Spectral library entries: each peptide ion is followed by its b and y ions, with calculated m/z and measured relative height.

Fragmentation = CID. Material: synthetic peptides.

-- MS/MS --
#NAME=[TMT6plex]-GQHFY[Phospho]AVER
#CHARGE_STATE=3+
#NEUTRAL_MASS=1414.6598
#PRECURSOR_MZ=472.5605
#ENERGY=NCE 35
mass/charge  intensity  ion
175.119  10  y1
276.658  35  b3^2
287.192  4  b1
304.162  6  y2
350.192  27  b4^2
403.230  6  y3
415.250  26  b2
432.686  100  y6^2
501.216  6  y7^2
507.226  30  b6^2
552.309  61  b3
556.760  14  b7^2
621.281  20  b8^2
699.378  2  b4
717.297  36  y5
864.365  13  y6

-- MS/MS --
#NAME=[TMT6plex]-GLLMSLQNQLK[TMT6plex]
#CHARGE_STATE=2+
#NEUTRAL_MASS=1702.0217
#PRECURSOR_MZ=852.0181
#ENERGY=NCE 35
mass/charge  intensity  ion
287.192  17  b1
376.276  53  y1
400.276  42  b2
430.264  6  y5^2
486.806  6  y6^2
489.360  33  y2
513.360  100  b3
530.322  81  y7^2
617.418  36  y3
644.400  100  b4
652.384  56  y9^2
731.432  100  b5
844.516  11  b6
859.520  17  y5
972.575  67  b7
1059.636  86  y7
1086.618  22  b8
1190.677  53  y8
1214.677  33  b9
1303.760  25  y9
1327.760  31  b10
1416.845  8  y10

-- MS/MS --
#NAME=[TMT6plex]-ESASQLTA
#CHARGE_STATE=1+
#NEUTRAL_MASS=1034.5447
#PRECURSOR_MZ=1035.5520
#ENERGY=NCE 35
mass/charge  intensity  ion
359.213  6  b1
446.245  10  b2
517.282  13  b3
604.314  16  b4
732.373  76  b5
845.457  100  b6
946.504  62  b7

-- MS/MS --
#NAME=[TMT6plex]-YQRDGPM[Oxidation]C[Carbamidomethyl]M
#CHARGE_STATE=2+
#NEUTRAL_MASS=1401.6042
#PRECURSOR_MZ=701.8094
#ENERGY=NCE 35
mass/charge  intensity  ion
310.089  7  y2
393.234  8  b1
396.714  18  b4^2
425.224  3  b5^2
441.667  2  y7^2
457.124  5  y3
473.751  4  b6^2
505.696  1  y8^2
521.292  8  b2
547.269  34  b7^2
554.177  13  y4
611.199  62  y5
627.284  36  b8^2
677.393  8  b3
726.226  2  y6
792.420  100  b4
849.442  6  b5
882.327  4  y7
946.494  4  b6
1010.385  6  y8
1093.530  3  b7